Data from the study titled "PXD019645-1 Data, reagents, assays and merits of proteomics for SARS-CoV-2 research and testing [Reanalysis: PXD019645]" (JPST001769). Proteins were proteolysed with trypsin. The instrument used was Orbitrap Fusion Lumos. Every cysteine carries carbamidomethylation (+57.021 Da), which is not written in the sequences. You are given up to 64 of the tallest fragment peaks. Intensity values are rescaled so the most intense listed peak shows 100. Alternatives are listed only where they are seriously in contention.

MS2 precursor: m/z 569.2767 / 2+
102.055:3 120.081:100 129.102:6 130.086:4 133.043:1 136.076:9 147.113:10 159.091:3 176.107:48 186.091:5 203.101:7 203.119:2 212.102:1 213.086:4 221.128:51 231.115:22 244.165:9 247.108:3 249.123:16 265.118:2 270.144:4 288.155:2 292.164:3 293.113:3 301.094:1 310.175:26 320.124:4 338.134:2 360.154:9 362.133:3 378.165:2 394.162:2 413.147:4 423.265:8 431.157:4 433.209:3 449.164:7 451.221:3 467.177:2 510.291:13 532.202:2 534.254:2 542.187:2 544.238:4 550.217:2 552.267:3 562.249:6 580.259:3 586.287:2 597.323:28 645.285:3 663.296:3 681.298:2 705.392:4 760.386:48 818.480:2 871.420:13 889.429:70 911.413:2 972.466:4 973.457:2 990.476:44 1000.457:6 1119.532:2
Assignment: FTEYSSLYK
Est. probability: 99%
Modifications: none | Molecular formula: C54H76N10O17 | Calculated monoisotopic mass: 1136.5390 Da | Explained intensity: 76% | Bond coverage: 7 of 8 | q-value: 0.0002 | Observed mass: 1136.539 Da | Order not fixed by the main ion series: S6-L7
Fragment matches:
mz,ion
102.055,immonium E
120.081,immonium F
129.102,y1-H2O
130.086,y1-NH3
136.076,immonium Y
147.113,y1
221.128,a2
231.115,b2-H2O
249.123,b2
265.118,internal EY-CO
270.144,internal SSL-H2O
288.155,internal SSL
292.164,y2-H2O
293.113,internal EY
310.175,y2
320.124,internal YSS-H2O
338.134,internal YSS
360.154,b3-H2O
378.165,b3
394.162,internal TEY
451.221,internal YSSL
467.177,internal EYSS
510.291,y4
597.323,y5
760.386,y6
871.420,y7-H2O
889.429,y7
972.466,y8-H2O
973.457,y8-NH3
990.476,y8